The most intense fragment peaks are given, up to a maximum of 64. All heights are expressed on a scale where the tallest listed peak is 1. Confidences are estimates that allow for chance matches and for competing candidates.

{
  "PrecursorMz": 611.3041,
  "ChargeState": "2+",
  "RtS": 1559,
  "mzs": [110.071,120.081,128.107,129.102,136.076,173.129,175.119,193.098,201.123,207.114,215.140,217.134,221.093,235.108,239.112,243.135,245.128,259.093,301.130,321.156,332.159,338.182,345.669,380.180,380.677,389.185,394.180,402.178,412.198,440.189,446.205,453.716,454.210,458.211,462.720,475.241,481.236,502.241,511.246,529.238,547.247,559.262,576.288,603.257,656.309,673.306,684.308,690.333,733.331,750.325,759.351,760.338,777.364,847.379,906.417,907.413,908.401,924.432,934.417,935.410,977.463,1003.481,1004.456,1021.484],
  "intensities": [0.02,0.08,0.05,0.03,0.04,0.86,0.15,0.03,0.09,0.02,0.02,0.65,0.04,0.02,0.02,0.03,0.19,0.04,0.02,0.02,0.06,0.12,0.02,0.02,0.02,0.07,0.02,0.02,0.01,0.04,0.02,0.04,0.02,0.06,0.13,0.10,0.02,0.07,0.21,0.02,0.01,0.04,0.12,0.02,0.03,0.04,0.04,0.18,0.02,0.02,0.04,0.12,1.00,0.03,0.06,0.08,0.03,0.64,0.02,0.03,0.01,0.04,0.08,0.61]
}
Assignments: [(110.071, "imm(H)"), (120.081, "imm(F)"), (136.076, "imm(Y)"), (173.129, "a2"), (175.119, "y1"), (201.123, "b2"), (207.114, "internal FS-CO"), (217.134, "internal PF-CO"), (235.108, "internal FS"), (239.112, "internal TH"), (245.128, "internal PF"), (301.130, "internal HY"), (321.156, "y2-NH3"), (332.159, "internal PFS"), (338.182, "y2"), (345.669, "y5^2"), (380.180, "y6-H2O^2"), (389.185, "y6^2"), (402.178, "internal THY"), (440.189, "internal SNTH"), (446.205, "internal PFSN"), (453.716, "y7-H2O^2"), (454.210, "y7-NH3^2"), (458.211, "y3-NH3"), (462.720, "y7^2"), (475.241, "y3"), (502.241, "y8-H2O^2"), (511.246, "y8^2"), (547.247, "internal PFSNT"), (559.262, "y4-NH3"), (576.288, "y4"), (673.306, "y5-NH3"), (684.308, "internal PFSNTH"), (690.333, "y5"), (759.351, "y6-H2O"), (760.338, "y6-NH3"), (777.364, "y6"), (906.417, "y7-H2O"), (907.413, "y7-NH3"), (924.432, "y7"), (1003.481, "y8-H2O"), (1004.456, "y8-NH3"), (1021.484, "y8")]
Best match: SIPFSNTHYR
Match probability: 0.99
Elemental formula: C55H80N16O16 | Error: -0.1 ppm | Intensity explained: 92% | Bond coverage: 8 of 9 | Neutral mass: 1220.594 Da | Residues whose order the peaks leave open: S1-I2

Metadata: Acquired with HCD fragmentation. Material: synthetic peptides.